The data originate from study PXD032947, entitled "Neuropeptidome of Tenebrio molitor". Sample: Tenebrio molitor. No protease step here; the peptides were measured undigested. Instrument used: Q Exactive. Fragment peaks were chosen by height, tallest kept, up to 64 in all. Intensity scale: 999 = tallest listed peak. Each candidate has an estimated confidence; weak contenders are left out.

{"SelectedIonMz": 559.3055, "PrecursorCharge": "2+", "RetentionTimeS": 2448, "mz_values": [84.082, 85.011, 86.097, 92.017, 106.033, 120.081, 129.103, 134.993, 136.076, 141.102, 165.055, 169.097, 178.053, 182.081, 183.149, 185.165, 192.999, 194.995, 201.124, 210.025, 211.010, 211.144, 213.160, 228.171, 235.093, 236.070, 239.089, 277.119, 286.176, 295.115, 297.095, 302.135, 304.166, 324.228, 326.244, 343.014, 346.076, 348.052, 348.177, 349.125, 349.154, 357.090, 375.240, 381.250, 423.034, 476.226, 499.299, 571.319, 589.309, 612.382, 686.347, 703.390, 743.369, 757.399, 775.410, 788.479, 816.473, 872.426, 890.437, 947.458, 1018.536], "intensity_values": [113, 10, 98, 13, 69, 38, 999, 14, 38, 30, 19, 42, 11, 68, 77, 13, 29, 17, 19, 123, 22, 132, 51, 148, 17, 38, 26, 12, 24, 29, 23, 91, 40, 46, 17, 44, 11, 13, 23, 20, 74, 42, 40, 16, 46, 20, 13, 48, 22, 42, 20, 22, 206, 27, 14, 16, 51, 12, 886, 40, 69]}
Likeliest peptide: VKFGDRIPAD, very strong
Mods: none | Monoisotopic mass: 1116.5928 Da | Error: +3.3 ppm | Explained intensity: 47% | Cleavages seen: 7 of 9 | Neutral mass: 1116.596 Da | Residues whose order the peaks leave open: P8-D10
Annotation:
y8: 890.437
y7: 743.369
b2: 228.171
b2-NH3: 211.144
immonium K-NH3: 84.082
immonium L/I: 86.097
y3: 302.135
y9: 1018.536
b7: 816.473
y5: 571.319
PA internal: 169.097
b3: 375.240
immonium F: 120.081
PA-CO internal: 141.102
b6: 703.390
FGDR internal: 476.226
y6: 686.347
a7: 788.479
y8-H2O: 872.426